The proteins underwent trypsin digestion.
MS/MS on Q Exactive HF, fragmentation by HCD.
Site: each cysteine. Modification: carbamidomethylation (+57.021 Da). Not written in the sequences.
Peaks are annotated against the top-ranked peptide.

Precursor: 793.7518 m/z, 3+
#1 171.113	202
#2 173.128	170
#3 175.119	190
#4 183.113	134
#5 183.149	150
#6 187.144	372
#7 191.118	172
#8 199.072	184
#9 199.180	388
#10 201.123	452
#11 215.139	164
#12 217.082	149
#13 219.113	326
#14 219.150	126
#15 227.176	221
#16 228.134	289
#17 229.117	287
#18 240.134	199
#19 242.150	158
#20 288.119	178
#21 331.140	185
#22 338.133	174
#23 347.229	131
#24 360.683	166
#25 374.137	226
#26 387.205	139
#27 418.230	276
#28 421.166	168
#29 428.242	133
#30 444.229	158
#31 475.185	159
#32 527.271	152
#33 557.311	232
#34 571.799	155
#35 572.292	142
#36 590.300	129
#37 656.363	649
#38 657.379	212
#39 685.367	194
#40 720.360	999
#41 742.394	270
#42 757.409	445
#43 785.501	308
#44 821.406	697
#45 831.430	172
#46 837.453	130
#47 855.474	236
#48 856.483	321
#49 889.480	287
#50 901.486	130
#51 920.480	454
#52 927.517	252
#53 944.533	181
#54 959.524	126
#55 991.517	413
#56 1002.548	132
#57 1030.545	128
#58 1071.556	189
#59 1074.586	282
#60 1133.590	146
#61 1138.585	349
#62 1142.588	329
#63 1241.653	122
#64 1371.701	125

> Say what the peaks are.
y3 347.229
y6 720.360
y6++ 360.683
y7 821.406
y8 920.480
y9 991.517
y10 1138.585
y22++ 1133.590
b2 227.176
b3 387.205
b4 444.229
b5 557.311
b7 685.367
b8 742.394
b9 855.474
b11 1071.556
b12 1142.588
b13 1241.653
y6-CH4SO 656.363
y7-CH4SO 757.409
y8-CH4SO 856.483
y9-CH4SO 927.517
y10-CH4SO 1074.586
b9-H2O 837.453
a2 199.180
a7 657.379
internal GLG 228.134
internal LGA 242.150
internal SEA 288.119
internal PM[Oxidation]E 374.137
internal TPM[Oxidation]E 475.185

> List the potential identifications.
LLCGLGAGLSEAVFAVTPM[Oxidation]ETVK
Confidence in the match: 0.99

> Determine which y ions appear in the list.
y3, y6, y7, y8, y9, y10 and y22.